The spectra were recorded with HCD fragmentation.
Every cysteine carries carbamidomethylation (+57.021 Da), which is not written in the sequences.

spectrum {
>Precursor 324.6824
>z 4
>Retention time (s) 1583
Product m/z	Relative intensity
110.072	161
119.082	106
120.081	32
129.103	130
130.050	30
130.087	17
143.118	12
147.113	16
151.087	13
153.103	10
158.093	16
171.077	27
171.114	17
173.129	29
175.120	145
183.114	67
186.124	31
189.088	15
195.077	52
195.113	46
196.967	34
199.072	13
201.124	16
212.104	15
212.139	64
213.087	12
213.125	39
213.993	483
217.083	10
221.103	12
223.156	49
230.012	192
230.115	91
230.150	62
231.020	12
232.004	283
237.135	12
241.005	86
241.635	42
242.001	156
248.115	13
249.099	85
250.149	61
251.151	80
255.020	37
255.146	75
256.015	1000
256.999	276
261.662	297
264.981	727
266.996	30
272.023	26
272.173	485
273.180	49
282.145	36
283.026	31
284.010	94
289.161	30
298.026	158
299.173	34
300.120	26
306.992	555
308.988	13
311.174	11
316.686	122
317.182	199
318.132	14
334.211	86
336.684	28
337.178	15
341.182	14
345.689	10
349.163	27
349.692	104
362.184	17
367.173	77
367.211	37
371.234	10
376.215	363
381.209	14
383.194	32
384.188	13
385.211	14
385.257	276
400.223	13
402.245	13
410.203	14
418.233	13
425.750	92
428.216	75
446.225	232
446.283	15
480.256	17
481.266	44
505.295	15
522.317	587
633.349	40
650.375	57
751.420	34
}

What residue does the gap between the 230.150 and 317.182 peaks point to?
Peak-to-peak difference 87.032; matches serine (S), residue mass 87.032.

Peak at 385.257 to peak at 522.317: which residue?
The distance between the peaks is 137.060, which fits the residue mass of histidine (H), 137.059.

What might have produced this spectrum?
KTSEVTQHLPR (near certain)

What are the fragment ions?
immonium H: 110.072
y1-NH3: 158.093
y1: 175.120
b2-H2O: 212.139
b2-NH3: 213.125
b2: 230.150
y2-NH3: 255.146
y4^2: 261.662
y2: 272.173
b3-H2O: 299.173
int(TSE-H2O): 300.120
b3: 317.182
int(TSE): 318.132
int(TQH-H2O): 349.163
int(TQH): 367.173
y6-H2O^2: 367.211
y6^2: 376.215
y3: 385.257
a4: 418.233
y7^2: 425.750
b4-H2O: 428.216
b4: 446.225
int(TQHL): 480.256
y8-H2O^2: 481.266
y4: 522.317
y5-NH3: 633.349
y5: 650.375
y6: 751.420

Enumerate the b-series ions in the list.
b2, b3 and b4.